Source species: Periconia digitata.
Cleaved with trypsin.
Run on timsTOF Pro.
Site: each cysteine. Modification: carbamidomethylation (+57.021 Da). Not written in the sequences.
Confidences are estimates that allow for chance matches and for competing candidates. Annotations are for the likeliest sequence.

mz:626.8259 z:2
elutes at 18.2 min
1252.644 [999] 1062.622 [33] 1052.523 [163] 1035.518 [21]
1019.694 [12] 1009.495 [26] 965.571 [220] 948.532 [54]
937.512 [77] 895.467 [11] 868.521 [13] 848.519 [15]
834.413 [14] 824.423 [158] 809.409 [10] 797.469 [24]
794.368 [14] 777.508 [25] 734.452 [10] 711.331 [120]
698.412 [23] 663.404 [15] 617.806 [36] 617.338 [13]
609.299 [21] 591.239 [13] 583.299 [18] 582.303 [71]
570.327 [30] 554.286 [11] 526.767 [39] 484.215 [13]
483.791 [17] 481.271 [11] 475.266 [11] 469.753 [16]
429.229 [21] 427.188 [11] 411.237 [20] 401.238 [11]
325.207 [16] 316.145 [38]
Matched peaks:
- prec, 1252.644
- y9, 1052.523
- y7, 824.423
- y6, 711.331
- y8, 937.512
- y5, 582.303
- y9 2+, 526.767
- b3, 316.145
- b9, 1009.495
- y9-NH3, 1035.518
- b4, 429.229
- y10 2+, 583.299
- a4, 401.238
- b8, 895.467
Putative IDs:
1) SLDILEHSNPK	99%
Modifications: none
Formula: C54H89N15O19
Mass error: -6.9 ppm
Share of listed intensity explained: 71%
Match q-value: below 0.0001
Protein's organism: Periconia digitata
Residues whose order the peaks leave open: H7-S8, P10-K11